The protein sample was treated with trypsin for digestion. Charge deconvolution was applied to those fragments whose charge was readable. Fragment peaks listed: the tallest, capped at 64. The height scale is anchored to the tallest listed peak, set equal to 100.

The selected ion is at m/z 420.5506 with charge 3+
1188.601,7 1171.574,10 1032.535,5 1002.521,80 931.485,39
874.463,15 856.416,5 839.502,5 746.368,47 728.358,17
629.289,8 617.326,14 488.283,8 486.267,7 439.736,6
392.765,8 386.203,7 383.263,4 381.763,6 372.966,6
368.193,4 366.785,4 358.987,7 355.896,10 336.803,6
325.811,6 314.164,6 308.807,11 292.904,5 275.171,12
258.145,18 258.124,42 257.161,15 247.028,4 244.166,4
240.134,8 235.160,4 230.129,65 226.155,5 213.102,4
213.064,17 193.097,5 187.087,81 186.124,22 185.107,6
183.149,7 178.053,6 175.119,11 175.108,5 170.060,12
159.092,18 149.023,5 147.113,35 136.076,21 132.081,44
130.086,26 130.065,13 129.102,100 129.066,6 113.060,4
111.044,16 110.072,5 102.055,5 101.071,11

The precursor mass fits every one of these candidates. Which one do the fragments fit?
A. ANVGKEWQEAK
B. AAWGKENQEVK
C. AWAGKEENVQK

AWAGKEENVQK, choice C. The number of matched b and y ions is 2 for A, 6 for B and 10 for C.

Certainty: almost certain
Marked peaks: 147.113 (y1), 275.171 (y2), 488.283 (y4), 617.326 (y5), 746.368 (y6), 874.463 (y7), 931.485 (y8), 1002.521 (y9), 1188.601 (y10), 258.124 (b2), 129.102 (y1-H2O), 130.086 (y1-NH3), 257.161 (y2-H2O), 258.145 (y2-NH3), 728.358 (y6-H2O), 1171.574 (y10-NH3), 230.129 (a2), 129.066 (int AG), 186.124 (int GK), 386.203 (int AGKE), 101.071 (imm(Q)), 102.055 (imm(E)), 159.092 (imm(W))